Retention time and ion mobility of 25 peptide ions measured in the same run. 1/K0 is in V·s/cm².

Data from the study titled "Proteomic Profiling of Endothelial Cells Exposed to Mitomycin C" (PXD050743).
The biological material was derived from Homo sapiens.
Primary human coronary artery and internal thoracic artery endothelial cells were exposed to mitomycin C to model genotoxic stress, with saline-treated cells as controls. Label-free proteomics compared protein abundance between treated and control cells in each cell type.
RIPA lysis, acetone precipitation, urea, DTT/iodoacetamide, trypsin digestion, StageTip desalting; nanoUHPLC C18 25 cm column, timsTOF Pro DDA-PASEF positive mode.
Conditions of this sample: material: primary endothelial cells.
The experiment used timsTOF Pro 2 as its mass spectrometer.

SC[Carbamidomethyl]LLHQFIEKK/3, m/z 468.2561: 22.0 min, 1/K0 0.722
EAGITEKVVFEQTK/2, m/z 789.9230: 23.4 min, 1/K0 1.047
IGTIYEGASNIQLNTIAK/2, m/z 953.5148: 41.1 min, 1/K0 1.131
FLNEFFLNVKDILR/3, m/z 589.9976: 61.1 min, 1/K0 0.847
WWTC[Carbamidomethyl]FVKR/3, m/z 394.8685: 32.0 min, 1/K0 0.745
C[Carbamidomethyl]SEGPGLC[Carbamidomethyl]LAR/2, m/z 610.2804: 20.8 min, 1/K0 0.885
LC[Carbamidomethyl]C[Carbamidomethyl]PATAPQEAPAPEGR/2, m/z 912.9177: 16.3 min, 1/K0 1.073
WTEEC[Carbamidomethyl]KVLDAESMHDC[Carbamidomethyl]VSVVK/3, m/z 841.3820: 31.0 min, 1/K0 1.022
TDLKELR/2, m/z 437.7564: 10.6 min, 1/K0 0.804
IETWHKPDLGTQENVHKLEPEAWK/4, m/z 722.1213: 29.2 min, 1/K0 0.962
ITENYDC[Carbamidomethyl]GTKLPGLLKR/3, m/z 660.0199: 27.2 min, 1/K0 0.919
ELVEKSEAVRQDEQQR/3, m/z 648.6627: 8.9 min, 1/K0 0.885
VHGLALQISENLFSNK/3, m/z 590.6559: 48.2 min, 1/K0 0.873
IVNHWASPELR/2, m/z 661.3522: 21.3 min, 1/K0 0.953
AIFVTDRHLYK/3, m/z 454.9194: 19.8 min, 1/K0 0.722
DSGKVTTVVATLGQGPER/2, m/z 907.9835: 28.5 min, 1/K0 1.105
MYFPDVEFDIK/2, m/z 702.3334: 54.3 min, 1/K0 0.986
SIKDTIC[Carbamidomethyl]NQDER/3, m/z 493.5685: 11.0 min, 1/K0 0.745
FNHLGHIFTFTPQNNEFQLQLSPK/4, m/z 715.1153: 51.5 min, 1/K0 0.925
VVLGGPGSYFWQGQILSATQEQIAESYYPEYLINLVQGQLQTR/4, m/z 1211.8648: 64.0 min, 1/K0 1.165
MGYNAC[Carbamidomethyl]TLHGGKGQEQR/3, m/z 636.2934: 8.9 min, 1/K0 0.878
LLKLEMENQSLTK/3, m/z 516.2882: 29.1 min, 1/K0 0.778
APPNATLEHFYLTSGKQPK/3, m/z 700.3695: 27.5 min, 1/K0 0.952
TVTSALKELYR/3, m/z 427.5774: 27.6 min, 1/K0 0.741
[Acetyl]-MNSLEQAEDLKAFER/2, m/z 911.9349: 46.7 min, 1/K0 1.175